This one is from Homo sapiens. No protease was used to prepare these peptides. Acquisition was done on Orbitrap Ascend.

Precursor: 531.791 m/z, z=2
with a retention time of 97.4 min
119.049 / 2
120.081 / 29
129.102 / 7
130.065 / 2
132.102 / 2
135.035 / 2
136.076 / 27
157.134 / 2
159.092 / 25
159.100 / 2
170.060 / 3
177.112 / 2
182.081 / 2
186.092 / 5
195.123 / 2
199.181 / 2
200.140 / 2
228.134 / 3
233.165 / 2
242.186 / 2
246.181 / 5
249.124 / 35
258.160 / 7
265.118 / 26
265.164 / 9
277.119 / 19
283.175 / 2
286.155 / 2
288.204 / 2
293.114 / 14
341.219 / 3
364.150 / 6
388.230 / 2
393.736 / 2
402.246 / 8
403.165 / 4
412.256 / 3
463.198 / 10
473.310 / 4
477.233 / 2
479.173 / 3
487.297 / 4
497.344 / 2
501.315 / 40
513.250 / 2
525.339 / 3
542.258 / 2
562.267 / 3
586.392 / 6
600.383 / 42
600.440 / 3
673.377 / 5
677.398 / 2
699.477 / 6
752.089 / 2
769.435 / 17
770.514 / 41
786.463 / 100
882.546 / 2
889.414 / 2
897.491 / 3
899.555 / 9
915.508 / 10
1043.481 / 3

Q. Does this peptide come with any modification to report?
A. No, none to report.

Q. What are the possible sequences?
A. FEWVVNRI
Probability: 0.99

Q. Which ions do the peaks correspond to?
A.
imm F	120.081
y1	132.102
imm W	159.092
a2	249.124
int WV-CO	258.160
b2	277.119
int WV	286.155
y2	288.204
y6^2	393.736
y3	402.246
b3	463.198
y4	501.315
b4	562.267
y5	600.383
y6-NH3	769.435
y6	786.463
y7-H2O	897.491
y7	915.508
Further peaks fit a co-eluting peptide: YEALLNIKV (2+), giving y2 246.181, b2 293.114, b3 364.150, y4 473.310, b4 477.233, y5 586.392, y6 699.477, y7 770.514, y8 899.555